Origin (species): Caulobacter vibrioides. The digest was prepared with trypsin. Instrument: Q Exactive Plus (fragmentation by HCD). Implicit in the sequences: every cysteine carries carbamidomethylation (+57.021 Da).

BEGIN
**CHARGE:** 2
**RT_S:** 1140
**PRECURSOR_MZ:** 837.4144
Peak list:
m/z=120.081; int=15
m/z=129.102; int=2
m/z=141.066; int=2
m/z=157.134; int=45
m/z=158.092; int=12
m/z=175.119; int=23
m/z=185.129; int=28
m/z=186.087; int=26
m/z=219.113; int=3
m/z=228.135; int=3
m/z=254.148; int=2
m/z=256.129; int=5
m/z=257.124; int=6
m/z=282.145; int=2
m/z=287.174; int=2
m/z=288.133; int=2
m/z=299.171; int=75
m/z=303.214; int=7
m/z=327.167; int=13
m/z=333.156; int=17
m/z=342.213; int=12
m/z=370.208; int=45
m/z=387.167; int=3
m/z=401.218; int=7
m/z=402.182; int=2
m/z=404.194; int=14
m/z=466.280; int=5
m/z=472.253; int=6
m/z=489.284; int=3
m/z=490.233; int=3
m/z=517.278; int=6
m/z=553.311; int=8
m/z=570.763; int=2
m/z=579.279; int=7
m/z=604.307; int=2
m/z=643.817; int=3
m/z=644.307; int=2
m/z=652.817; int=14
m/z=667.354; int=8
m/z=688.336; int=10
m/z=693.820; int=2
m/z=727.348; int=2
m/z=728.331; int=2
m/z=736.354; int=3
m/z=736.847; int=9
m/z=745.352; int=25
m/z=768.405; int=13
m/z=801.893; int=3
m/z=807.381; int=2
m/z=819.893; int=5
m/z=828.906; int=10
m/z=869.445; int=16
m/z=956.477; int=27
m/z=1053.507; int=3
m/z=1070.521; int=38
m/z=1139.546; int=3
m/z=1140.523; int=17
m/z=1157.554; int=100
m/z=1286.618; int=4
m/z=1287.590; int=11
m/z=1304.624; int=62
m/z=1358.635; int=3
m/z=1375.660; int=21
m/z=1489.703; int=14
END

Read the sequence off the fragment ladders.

Since the precursor at m/z 837.4144 has charge 2+, its neutral mass is 1672.814 Da.

y series, C-terminal end first, starting from the mass of water plus a proton (19.018):
y1 175.119: +156.101 = R
y2 303.214: +128.095 = K
y3 466.280: +163.066 = Y
y4 553.311: +87.031 = S
y5 667.354: +114.043 = N
y6 768.405: +101.051 = T
y7 869.445: +101.040 = T
y8 956.477: +87.032 = S
y9 1070.521: +114.044 = N
y10 1157.554: +87.033 = S
y11 1304.624: +147.070 = F
y12 1375.660: +71.036 = A
y13 1489.703: +114.043 = N
From the final y ion to the whole peptide (MH+): 184.12 = possibly A + L/I

Stepping through the b ions from the N-terminus, beginning from a proton (1.007):
b2 185.129: +184.122 = possibly A + L/I
b3 299.171: +114.042 = N
b4 370.208: +71.037 = A
b5 517.278: +147.070 = F
b6 604.307: +87.029 = S

Together the steps give {184.122}NAFSNSTTNSYKR, with each open stretch written as its mass.

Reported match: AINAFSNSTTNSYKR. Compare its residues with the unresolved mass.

184.122: AI, 184.121 by calculation
Whole peptide: calculated 1672.817 Da, measured 1672.814.

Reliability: near certain, 99%
Ion assignments: {"120.081": "imm F", "157.134": "a(2)+", "158.092": "y(1)-NH3+", "175.119": "y(1)+", "185.129": "b(2)+", "186.087": "int. NA", "219.113": "int. AF", "228.135": "int. IN", "282.145": "b(3)-NH3+", "299.171": "b(3)+", "303.214": "y(2)+", "333.156": "int. NAF", "342.213": "a(4)+", "370.208": "b(4)+", "466.280": "y(3)+", "489.284": "a(5)+", "517.278": "b(5)+", "553.311": "y(4)+", "570.763": "y(10)-NH3++", "579.279": "y(10)++", "604.307": "b(6)+", "643.817": "y(11)-H2O++", "644.307": "y(11)-NH3++", "652.817": "y(11)++", "667.354": "y(5)+", "688.336": "y(12)++", "736.354": "y(13)-H2O++", "736.847": "y(13)-NH3++", "745.352": "y(13)++", "768.405": "y(6)+", "801.893": "y(14)++", "828.906": "precursor-NH3++", "869.445": "y(7)+", "956.477": "y(8)+", "1053.507": "y(9)-NH3+", "1070.521": "y(9)+", "1139.546": "y(10)-H2O+", "1140.523": "y(10)-NH3+", "1157.554": "y(10)+", "1286.618": "y(11)-H2O+", "1287.590": "y(11)-NH3+", "1304.624": "y(11)+", "1358.635": "y(12)-NH3+", "1375.660": "y(12)+", "1489.703": "y(13)+"}